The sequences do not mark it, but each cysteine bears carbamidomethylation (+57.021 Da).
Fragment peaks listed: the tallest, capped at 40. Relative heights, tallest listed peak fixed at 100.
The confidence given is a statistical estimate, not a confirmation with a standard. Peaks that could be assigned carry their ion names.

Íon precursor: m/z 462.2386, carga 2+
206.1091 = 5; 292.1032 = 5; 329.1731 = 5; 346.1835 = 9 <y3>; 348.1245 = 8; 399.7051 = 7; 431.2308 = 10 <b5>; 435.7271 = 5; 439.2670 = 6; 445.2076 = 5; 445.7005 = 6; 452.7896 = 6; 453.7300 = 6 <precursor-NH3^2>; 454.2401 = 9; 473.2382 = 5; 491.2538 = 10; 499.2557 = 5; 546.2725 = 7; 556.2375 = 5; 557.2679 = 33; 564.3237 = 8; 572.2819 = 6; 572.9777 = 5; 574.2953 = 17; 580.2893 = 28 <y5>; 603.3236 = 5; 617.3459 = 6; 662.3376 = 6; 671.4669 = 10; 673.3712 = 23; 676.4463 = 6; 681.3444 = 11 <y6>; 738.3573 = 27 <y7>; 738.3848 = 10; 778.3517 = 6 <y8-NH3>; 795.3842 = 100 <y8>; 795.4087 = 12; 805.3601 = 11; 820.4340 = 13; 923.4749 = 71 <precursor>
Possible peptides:
#1 KGGTSFGNR (99%)
Monoisotopic mass: 922.4621 Da
Error: +0.6 ppm
Cleavages seen: 6 of 8
Order not shown by the fragments: G7-R9

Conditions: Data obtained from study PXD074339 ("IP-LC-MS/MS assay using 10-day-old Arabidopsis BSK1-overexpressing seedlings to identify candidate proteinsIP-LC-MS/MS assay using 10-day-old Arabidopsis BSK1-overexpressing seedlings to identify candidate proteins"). In terms of species, the sample is from Arabidopsis thaliana. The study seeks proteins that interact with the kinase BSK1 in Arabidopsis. Experimental condition: material: seedlings; time: 10 days; extract: anti-GFP immunoprecipitation. Digestion enzyme: trypsin. Spectra from timsTOF Pro, fragmentation method CID.